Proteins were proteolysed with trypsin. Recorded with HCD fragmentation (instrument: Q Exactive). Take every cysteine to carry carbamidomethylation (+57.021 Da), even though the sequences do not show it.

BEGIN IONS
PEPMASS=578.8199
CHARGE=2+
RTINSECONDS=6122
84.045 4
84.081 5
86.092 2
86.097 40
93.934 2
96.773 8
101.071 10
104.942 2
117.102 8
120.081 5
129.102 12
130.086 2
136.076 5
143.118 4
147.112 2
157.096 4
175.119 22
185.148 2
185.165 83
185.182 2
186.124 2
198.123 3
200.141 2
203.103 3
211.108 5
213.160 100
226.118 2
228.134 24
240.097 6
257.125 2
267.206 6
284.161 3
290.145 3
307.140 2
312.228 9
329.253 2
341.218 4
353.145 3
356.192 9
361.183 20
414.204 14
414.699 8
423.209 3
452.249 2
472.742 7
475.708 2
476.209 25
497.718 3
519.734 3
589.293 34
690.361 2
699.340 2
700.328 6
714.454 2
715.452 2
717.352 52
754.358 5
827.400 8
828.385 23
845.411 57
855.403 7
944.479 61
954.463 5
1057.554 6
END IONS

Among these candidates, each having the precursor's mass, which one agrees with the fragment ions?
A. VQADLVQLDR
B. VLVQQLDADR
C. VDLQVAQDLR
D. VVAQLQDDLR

B; VLVQQLDADR. The number of matched b and y ions is 5 for A, 13 for B, 2 for C and 2 for D.

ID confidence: 0.99
Fragment annotation: [(84.045, "Q-NH3 immonium"), (86.097, "L/I immonium"), (101.071, "Q immonium"), (175.119, "y1"), (185.165, "a2"), (200.141, "int(VQ-CO)"), (213.160, "b2"), (228.134, "int(VQ)"), (257.125, "int(QQ)"), (290.145, "y2"), (312.228, "b3"), (341.218, "int(LVQ)"), (356.192, "int(VQQ)"), (361.183, "y3"), (414.204, "y7-H2O++"), (414.699, "y7-NH3++"), (423.209, "y7++"), (472.742, "y8++"), (476.209, "y4"), (589.293, "y5"), (699.340, "y6-H2O"), (700.328, "y6-NH3"), (717.352, "y6"), (827.400, "y7-H2O"), (828.385, "y7-NH3"), (845.411, "y7"), (944.479, "y8"), (1057.554, "y9")]